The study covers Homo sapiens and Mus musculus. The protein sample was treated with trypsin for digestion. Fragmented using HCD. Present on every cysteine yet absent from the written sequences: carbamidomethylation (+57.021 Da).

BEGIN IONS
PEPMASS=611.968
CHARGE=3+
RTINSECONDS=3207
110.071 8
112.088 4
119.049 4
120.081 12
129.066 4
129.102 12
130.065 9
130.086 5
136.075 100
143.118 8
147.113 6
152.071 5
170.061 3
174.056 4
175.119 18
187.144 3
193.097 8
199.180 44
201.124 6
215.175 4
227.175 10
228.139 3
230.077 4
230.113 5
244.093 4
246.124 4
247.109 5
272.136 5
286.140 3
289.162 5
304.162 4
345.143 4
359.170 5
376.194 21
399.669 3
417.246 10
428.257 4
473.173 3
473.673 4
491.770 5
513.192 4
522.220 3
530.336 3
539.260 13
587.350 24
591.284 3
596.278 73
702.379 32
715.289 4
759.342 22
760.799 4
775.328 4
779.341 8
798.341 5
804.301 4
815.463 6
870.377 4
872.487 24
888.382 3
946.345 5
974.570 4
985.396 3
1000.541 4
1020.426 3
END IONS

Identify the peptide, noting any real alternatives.
AGTDGETTTQGLDGLLER
Conf.: almost certain, 99%
Other possibilities: none

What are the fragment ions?
R-NH3 immonium at 112.09, b2 at 129.07, y1 at 175.12, b3 at 230.11, internal GLD at 286.14, y2 at 304.16, b4 at 345.14, y3 at 417.25, y9-H2O^2+ at 491.77, b6-H2O at 513.19, y4 at 530.34, y5 at 587.35, y6 at 702.38, b8-H2O at 715.29, y7 at 815.46, y8 at 872.49, y9 at 1000.54

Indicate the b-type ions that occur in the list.
b2, b3 and b4.